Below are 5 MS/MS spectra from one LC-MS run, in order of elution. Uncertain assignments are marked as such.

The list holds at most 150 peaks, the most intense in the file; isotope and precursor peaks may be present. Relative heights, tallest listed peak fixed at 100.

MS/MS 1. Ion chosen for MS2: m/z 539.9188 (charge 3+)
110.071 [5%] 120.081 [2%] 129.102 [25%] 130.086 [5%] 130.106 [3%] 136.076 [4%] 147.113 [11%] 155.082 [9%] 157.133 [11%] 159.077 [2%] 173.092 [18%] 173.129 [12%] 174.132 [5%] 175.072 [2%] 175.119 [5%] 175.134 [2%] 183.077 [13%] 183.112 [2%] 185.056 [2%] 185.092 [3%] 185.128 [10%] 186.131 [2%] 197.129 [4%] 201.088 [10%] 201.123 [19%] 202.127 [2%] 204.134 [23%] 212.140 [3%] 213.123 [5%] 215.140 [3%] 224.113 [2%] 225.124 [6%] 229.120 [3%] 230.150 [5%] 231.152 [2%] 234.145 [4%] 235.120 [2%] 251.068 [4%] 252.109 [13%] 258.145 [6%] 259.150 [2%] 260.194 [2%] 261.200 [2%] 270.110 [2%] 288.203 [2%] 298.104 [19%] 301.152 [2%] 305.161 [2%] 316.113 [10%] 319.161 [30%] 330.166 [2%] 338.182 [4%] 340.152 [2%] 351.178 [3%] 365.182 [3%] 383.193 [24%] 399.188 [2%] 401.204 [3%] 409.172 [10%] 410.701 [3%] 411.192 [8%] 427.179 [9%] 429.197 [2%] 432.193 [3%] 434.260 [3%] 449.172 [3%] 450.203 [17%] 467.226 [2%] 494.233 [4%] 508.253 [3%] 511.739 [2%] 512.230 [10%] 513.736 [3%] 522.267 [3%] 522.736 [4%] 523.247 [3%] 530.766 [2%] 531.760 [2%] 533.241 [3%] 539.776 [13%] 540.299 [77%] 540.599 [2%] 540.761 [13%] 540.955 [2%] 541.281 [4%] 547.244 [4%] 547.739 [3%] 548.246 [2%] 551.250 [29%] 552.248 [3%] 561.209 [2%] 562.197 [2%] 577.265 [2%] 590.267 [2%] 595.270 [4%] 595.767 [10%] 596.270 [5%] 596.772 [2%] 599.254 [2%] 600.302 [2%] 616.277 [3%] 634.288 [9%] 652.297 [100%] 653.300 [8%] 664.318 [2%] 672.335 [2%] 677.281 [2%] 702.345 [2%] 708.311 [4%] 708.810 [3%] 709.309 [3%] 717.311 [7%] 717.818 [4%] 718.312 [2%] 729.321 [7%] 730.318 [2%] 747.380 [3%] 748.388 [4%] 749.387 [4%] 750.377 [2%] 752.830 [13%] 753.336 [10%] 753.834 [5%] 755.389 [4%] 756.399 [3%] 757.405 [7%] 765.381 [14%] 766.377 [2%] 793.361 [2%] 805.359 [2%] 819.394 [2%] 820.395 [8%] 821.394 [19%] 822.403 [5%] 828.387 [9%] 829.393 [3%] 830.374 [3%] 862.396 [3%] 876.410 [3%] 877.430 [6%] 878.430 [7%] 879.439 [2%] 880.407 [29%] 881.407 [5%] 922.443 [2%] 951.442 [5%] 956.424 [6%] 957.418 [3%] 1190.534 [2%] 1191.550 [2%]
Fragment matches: y1 = 147.113, y2 = 234.145, y4 = 434.260, y6 = 664.318, y7 = 793.361, y8 = 956.424, y9++ = 547.244, y10 = 1190.534, y10++ = 595.767, y12++ = 717.311, y13++ = 752.830, b2 = 185.128, y1-H2O = 129.102, y1-NH3 = 130.086, y12-H2O++ = 708.311, b4-NH3 = 411.192, a2 = 157.133, immonium H = 110.071, immonium Y = 136.076, y1-H2O isotope = 130.106, b2 isotope = 186.131, y10++ isotope = 596.270, y10++ 2nd isotope = 596.772, y12-H2O++ isotope = 708.810, y12-H2O++ 2nd isotope = 709.309, y12++ isotope = 717.818, y13++ isotope = 753.336, y13++ 2nd isotope = 753.834, y8 isotope = 957.418
Peptide: LAENPHYEN[Deamidated]DSLSK (80%)

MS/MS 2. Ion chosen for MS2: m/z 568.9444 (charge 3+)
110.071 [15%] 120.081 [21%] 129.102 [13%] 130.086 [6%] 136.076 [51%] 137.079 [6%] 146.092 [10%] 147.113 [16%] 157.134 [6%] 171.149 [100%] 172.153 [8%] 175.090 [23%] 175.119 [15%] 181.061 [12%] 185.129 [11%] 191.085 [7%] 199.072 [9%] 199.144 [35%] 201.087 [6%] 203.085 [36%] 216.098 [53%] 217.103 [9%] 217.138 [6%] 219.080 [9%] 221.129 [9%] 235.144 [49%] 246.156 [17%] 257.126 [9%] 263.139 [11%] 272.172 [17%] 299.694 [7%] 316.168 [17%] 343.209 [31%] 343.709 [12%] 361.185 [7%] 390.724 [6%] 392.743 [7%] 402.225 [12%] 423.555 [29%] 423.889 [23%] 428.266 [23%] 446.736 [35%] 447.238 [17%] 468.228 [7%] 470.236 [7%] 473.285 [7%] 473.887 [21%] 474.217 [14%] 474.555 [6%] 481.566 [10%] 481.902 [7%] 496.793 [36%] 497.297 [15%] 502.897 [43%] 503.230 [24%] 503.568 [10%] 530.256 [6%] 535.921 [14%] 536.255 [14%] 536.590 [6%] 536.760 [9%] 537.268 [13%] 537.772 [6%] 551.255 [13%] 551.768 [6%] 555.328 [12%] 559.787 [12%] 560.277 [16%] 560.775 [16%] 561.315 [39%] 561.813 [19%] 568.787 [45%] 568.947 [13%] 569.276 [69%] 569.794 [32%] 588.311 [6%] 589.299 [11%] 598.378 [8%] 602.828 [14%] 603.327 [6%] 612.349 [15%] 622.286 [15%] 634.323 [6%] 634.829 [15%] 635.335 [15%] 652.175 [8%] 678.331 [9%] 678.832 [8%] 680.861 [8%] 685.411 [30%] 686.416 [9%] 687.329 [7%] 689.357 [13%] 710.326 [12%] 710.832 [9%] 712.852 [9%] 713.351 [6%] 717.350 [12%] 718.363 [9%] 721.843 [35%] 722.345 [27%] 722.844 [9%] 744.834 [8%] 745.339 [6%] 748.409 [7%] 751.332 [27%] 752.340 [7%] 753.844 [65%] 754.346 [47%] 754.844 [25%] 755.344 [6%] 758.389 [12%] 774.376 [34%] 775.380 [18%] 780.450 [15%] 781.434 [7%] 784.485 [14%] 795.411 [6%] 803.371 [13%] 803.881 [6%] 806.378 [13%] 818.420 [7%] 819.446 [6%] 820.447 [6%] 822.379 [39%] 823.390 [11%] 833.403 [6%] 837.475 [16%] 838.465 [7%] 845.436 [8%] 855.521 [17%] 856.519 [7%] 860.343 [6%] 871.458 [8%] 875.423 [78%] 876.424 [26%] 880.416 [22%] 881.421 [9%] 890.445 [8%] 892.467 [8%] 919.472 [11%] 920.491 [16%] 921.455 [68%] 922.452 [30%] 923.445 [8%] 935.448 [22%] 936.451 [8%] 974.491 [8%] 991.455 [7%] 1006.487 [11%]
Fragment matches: y1 = 175.119, y2 = 272.172, y3 = 428.266, y5 = 598.378, y5++ = 299.694, y6 = 685.411, y6++ = 343.209, y7 = 784.485, y7++ = 392.743, y8 = 855.521, y9++ = 496.793, y10++ = 561.315, y11++ = 634.829, y12++ = 710.326, y12+++ = 473.887, y13++ = 753.844, y13+++ = 502.897, y14++ = 803.371, y14+++ = 535.921, b2 = 199.144, y11-CH4SO++ = 602.828, y12-CH4SO++ = 678.331, y13-CH4SO++ = 721.843, y13-H2O++ = 744.834, a2 = 171.149, precursor+++ = 568.947, immonium H = 110.071, a2 isotope = 172.153, y6++ isotope = 343.709, y12+++ isotope = 474.217, y12+++ 2nd isotope = 474.555, y9++ isotope = 497.297, y13+++ isotope = 503.230, y13+++ 2nd isotope = 503.568, y14+++ isotope = 536.255, y14+++ 2nd isotope = 536.590, y10++ isotope = 561.813, y11-CH4SO++ isotope = 603.327, y11++ isotope = 635.335, y12-CH4SO++ isotope = 678.832, y6 isotope = 686.416, y12++ isotope = 710.832, y13-CH4SO++ isotope = 722.345, y13-CH4SO++ 2nd isotope = 722.844, y13-H2O++ isotope = 745.339, y13++ isotope = 754.346, y13++ 2nd isotope = 754.844, y13++ 3rd isotope = 755.344, y8 isotope = 856.519
Peptide: VVSC[Trioxidation]M[Oxidation]EHAVSAVRPR (90%)
Chemical formula: C68H117N23O24S2
Calculated mass: 1703.8083 Da
Backbone bonds with an ion: 13 of 14
From protein: Dehydrogenase/reductase 9 (DHRS9, A0A2U9AVC4)
Protein's organism: Scophthalmus maximus
Order not fixed by the main ion series: A11-V12

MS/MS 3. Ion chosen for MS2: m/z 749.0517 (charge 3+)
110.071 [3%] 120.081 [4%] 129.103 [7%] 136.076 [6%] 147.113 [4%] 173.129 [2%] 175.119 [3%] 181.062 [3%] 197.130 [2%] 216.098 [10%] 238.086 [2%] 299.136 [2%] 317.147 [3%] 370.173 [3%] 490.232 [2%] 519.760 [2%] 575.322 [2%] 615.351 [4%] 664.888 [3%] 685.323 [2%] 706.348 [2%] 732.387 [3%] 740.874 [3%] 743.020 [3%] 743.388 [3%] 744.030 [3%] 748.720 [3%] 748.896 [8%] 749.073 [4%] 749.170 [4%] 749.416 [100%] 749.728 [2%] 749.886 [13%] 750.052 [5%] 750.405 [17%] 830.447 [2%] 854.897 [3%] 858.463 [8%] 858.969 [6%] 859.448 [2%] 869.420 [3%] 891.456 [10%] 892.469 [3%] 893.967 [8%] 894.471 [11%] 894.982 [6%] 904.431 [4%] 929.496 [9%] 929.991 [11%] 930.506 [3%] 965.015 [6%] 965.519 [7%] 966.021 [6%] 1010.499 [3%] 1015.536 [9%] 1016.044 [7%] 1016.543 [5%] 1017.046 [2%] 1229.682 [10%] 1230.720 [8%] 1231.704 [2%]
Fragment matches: y1 = 175.119, y7 = 891.456, y10 = 1229.682, y10++ = 615.351, y11++ = 664.888, y15++ = 858.463, y16++ = 893.967, y17++ = 929.496, y18++ = 965.015, y19++ = 1015.536, b2 = 216.098, b3 = 317.147, b3-H2O = 299.136, b4-H2O = 370.173, precursor-NH3+++ = 743.388, int(VP) = 197.130, immonium F = 120.081, y15++ isotope = 858.969, y16++ isotope = 894.471, y17++ isotope = 929.991, y18++ isotope = 965.519, y18++ 2nd isotope = 966.021, y19++ isotope = 1016.044, y19++ 2nd isotope = 1016.543, y19++ 3rd isotope = 1017.046
Peptide: SQTAAAGQSDVPLKPEEFTIR (90%)
Chemical formula: C97H157N27O34
Calculated mass: 2244.1386 Da
Backbone bonds with an ion: 9 of 20
From protein: Myeloid-derived growth factor (mydgf, A0A8D3CDC0)
Protein's organism: Scophthalmus maximus
Order not fixed by the main ion series: S1-Q2, G7-D10, P12-K14, P15-I20

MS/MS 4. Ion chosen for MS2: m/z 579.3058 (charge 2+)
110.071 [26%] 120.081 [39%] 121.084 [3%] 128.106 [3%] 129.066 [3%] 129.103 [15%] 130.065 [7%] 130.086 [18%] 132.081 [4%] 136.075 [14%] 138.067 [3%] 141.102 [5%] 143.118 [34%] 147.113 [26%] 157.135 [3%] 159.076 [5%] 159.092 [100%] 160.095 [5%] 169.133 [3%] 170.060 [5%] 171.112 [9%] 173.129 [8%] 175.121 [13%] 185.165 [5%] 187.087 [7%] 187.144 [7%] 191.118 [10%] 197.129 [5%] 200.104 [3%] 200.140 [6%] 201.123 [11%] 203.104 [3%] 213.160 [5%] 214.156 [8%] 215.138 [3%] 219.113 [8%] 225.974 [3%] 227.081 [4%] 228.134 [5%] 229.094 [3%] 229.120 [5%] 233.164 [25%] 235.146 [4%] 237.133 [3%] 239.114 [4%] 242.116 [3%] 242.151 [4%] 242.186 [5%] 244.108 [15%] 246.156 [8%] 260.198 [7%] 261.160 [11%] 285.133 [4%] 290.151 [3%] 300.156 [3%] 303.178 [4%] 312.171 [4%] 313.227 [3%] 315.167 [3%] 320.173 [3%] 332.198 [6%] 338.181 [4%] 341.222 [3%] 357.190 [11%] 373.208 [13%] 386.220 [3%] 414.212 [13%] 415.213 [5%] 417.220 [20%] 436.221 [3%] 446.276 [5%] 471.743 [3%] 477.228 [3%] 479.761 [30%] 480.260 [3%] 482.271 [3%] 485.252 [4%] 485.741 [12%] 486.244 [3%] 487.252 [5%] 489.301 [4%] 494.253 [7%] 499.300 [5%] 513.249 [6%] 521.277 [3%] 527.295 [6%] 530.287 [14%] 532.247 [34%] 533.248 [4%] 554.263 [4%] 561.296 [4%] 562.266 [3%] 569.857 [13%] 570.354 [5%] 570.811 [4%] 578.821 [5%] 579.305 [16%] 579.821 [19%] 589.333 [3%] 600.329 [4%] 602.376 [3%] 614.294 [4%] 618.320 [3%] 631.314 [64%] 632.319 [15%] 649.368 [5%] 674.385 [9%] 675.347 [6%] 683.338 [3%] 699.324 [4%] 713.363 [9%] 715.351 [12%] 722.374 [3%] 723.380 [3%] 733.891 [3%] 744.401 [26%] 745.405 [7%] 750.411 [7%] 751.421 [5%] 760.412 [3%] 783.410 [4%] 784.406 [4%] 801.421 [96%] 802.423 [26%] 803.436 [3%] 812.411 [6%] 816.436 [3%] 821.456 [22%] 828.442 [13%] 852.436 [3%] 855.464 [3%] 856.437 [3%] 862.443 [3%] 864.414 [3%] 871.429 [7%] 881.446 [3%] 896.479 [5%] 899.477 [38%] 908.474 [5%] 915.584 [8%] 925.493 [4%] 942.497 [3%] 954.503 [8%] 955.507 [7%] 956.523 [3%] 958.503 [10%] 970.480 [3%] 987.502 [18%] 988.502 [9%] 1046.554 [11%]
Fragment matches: y1 = 175.121, y3 = 303.178, y4 = 417.220, y5 = 532.247, y6 = 631.314, y7 = 744.401, y8 = 801.421, y9 = 987.502, y9++ = 494.253, b2 = 171.112, b3 = 357.190, b4 = 414.212, b5 = 527.295, y6-NH3 = 614.294, y9-NH3 = 970.480, y9-NH3++ = 485.741, b7-H2O = 723.380, a2 = 143.118, a4 = 386.220, a5 = 499.300, precursor++ = 579.305, int(AG) = 129.066, int(LV-CO) = 185.165, int(LV) = 213.160, int(WG) = 244.108, immonium W = 159.092, immonium W isotope = 160.095, b4 isotope = 415.213, y9-NH3++ isotope = 486.244, y5 isotope = 533.248, y6 isotope = 632.319, y7 isotope = 745.405, y8 isotope = 802.423, y9 isotope = 988.502
Peptide: GLWGLVN[Deamidated]NAGR (90%)
Chemical formula: C51H80N16O15
Calculated mass: 1156.5989 Da
Backbone bonds with an ion: 8 of 10
Order not fixed by the main ion series: G1-L2, A9-G10

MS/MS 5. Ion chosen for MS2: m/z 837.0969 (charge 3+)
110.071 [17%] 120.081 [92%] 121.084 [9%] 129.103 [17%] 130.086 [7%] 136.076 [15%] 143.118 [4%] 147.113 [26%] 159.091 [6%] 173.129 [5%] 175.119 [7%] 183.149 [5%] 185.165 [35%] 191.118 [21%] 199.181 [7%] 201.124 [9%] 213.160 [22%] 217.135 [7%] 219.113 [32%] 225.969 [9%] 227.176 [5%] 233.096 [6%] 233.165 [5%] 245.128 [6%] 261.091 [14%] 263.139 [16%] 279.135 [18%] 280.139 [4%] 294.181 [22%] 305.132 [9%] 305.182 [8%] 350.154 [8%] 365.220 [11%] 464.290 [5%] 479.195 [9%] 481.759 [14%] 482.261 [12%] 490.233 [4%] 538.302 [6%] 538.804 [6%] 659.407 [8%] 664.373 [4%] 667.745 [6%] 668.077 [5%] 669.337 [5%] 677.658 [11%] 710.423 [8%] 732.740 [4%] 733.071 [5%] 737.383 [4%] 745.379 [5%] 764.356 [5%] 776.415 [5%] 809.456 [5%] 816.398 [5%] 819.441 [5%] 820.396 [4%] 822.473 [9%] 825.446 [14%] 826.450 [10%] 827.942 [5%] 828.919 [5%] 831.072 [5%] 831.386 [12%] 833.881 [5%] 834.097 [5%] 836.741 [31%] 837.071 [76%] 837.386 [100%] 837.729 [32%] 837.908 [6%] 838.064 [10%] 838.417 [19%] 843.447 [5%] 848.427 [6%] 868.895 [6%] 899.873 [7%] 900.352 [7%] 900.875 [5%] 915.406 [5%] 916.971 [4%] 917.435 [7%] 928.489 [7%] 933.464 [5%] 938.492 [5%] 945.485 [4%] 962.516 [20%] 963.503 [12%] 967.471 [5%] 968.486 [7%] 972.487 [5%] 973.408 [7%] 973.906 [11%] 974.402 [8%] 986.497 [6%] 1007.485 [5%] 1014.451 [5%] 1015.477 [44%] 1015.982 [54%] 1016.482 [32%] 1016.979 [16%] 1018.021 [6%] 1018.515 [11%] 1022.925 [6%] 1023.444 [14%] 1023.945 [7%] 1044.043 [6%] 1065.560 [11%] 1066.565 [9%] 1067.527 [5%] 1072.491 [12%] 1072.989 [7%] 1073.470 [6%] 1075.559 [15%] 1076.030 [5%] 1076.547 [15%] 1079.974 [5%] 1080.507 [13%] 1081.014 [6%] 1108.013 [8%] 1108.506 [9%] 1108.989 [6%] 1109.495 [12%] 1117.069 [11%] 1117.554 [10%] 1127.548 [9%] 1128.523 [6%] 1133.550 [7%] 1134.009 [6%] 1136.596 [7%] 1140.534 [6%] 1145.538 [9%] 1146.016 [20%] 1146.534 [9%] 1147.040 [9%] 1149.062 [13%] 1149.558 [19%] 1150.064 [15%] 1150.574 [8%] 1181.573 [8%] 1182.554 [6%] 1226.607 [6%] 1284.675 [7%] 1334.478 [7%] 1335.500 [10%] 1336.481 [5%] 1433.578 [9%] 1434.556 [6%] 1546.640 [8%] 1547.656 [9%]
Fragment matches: no ion series assigned
Peptide: unassigned

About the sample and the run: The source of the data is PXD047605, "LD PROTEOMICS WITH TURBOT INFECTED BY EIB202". Biological source: Scophthalmus maximus. Recorded for this sample: material: liver lipid droplets; time: 48 hours post-injection; treatment: PBS injection (control). Protein digestion was performed with trypsin. Precursors were fragmented using HCD; instrument: Q Exactive HF.